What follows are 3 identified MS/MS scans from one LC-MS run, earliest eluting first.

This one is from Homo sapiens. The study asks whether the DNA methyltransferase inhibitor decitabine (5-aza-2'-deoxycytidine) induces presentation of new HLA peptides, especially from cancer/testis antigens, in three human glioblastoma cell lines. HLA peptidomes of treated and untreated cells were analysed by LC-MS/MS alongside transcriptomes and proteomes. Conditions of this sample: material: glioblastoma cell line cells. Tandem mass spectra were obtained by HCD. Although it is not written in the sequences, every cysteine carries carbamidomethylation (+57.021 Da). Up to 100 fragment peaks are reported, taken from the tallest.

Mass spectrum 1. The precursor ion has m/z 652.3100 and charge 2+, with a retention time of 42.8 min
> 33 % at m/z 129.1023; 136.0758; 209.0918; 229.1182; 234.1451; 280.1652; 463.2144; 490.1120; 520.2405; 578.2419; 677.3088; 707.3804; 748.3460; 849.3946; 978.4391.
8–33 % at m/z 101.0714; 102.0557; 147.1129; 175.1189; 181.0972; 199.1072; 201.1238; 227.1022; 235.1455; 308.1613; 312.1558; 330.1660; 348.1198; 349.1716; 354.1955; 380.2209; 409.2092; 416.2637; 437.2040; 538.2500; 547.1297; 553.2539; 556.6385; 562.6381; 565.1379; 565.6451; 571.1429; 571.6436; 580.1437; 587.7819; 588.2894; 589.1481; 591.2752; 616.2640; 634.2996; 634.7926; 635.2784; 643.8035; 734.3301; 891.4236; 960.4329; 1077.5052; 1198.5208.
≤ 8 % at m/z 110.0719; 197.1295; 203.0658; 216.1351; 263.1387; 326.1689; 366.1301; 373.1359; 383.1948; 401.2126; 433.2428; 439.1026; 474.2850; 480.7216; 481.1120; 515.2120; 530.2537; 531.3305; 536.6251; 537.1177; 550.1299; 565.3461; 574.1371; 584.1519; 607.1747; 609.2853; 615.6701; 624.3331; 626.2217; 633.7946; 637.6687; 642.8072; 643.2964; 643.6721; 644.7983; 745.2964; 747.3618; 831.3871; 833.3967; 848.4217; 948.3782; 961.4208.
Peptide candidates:
#1 EPVETAVDNN(+0.98)SK	fairly high
Chemical formula: C53H86N14O24
Peak annotations:
- 147.11: y_1
- 234.15: y_2
- 349.17: y_3
- 463.21: y_4
- 578.24: y_5
- 677.31: y_6
- 748.35: y_7
- 849.39: y_8
- 978.44: y_9
- 1077.51: y_10
- 587.78: y_11^2+
- 227.10: b_2
- 326.17: b_3
- 129.10: y_1-H2O
- 216.14: y_2-H2O
- 831.39: y_8-H2O
- 960.43: y_9-H2O
- 480.72: y_9-H2O^2+
- 530.25: y_10-H2O^2+
- 209.09: b_2-H2O
- 308.16: b_3-H2O
- 437.20: b_4-H2O
- 538.25: b_5-H2O
- 609.29: b_6-H2O
- 102.06: a_1
- 199.11: a_2
- 643.30: p-H2O^2+
- 197.13: internal PV
- 201.12: internal VE-CO
- 203.07: internal N(+0.98)S
- 229.12: internal VE
- 312.16: internal VET-H2O
- 330.17: internal VET

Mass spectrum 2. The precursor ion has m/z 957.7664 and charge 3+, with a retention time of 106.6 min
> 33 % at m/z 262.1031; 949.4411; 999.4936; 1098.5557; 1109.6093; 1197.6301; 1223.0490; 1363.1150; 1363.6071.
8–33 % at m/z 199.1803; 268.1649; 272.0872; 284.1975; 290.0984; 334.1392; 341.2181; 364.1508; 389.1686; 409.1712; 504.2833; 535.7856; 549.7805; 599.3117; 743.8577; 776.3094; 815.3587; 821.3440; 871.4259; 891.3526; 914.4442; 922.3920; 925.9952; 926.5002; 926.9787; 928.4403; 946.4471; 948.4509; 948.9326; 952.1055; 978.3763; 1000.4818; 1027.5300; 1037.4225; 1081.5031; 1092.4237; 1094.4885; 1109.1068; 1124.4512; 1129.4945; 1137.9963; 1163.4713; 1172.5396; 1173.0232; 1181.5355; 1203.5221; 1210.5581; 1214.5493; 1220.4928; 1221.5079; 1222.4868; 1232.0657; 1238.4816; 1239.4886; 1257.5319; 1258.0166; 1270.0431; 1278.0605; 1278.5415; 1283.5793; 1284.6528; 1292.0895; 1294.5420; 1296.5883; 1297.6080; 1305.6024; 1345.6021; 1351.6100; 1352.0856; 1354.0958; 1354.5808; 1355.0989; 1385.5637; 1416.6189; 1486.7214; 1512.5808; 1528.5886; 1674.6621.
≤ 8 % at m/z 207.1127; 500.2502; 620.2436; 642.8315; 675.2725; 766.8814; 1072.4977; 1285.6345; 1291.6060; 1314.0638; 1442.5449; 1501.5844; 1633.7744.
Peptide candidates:
#1 GILGYTEHQVVSSDFNSDTHSSTFDAG	high
Chemical formula: C123H179N33O47
Peak annotations:
- 262.10: y_3
- 409.17: y_4
- 821.34: y_8
- 922.39: y_9
- 1037.42: y_10
- 1124.45: y_11
- 1238.48: y_12
- 1385.56: y_13
- 1674.66: y_16
- 1294.54: y_24^2+
- 284.20: b_3
- 341.22: b_4
- 504.28: b_5
- 871.43: b_8
- 999.49: b_9
- 500.25: b_9^2+
- 1098.56: b_10
- 549.78: b_10^2+
- 1197.63: b_11
- 599.31: b_11^2+
- 1284.65: b_12
- 642.83: b_12^2+
- 1486.72: b_14
- 743.86: b_14^2+
- 1633.77: b_15
- 1094.49: b_20^2+
- 1138.00: b_21^2+
- 1181.54: b_22^2+
- 1232.07: b_23^2+
- 1305.60: b_24^2+
- 1363.12: b_25^2+
- 1220.49: y_12-H2O
- 1257.53: y_23-NH3^2+
- 1129.49: b_21-NH3^2+
- 1172.54: b_22-H2O^2+
- 1173.02: b_22-NH3^2+
- 1223.05: b_23-H2O^2+
- 1296.59: b_24-H2O^2+
- 1354.10: b_25-H2O^2+
- 1354.58: b_25-NH3^2+
- 272.09: internal SSD-H2O
- 290.10: internal SSD
- 334.14: internal FDA
- 364.15: internal TFD
- 389.17: internal VSSD
- 1239.49: y_12 13C
- 1363.61: b_25^2+ 13C

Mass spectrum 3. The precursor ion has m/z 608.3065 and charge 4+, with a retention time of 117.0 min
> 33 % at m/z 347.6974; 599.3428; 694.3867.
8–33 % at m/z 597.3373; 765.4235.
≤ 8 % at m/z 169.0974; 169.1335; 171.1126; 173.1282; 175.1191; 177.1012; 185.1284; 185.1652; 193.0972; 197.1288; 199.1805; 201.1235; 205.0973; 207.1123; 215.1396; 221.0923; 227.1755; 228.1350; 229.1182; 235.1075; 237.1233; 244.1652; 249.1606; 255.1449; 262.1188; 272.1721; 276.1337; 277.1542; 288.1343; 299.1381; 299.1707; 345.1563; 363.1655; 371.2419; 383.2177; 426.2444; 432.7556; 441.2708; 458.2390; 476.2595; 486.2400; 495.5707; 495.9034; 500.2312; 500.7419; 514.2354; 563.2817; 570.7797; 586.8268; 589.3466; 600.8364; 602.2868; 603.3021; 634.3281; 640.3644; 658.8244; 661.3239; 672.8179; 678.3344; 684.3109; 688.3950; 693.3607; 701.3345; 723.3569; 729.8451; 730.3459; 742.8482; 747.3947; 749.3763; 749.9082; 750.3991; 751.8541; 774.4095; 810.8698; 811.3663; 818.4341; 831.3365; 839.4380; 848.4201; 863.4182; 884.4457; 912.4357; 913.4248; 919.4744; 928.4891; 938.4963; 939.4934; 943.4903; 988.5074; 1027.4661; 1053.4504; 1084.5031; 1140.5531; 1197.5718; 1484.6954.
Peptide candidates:
#1 LNDGHFM(+15.99)PVLGFGTYAPPEVPR	high
Chemical formula: C112H164N28O31S
Peak annotations:
- 175.12: y_1
- 272.17: y_2
- 371.24: y_3
- 597.34: y_5
- 299.17: y_5^2+
- 694.39: y_6
- 347.70: y_6^2+
- 765.42: y_7
- 383.22: y_7^2+
- 928.49: y_8
- 228.14: b_2
- 684.31: b_6
- 831.34: b_7
- 1027.47: b_9
- 514.24: b_9^2+
- 1140.55: b_10
- 570.78: b_10^2+
- 1197.57: b_11
- 672.82: b_12^2+
- 701.33: b_13^2+
- 751.85: b_14^2+
- 255.14: y_2-NH3
- 693.36: y_13-H2O^2+
- 1484.70: b_14-H2O
- 742.85: b_14-H2O^2+
- 169.10: internal AP
- 169.13: internal PV-CO
- 171.11: internal LG
- 177.10: internal GF-CO
- 197.13: internal PV
- 201.12: internal EV-CO
- 205.10: internal GF
- 207.11: internal YA-CO
- 229.12: internal EV
- 235.11: internal YA
- 262.12: internal GFG
- 363.17: internal GFGT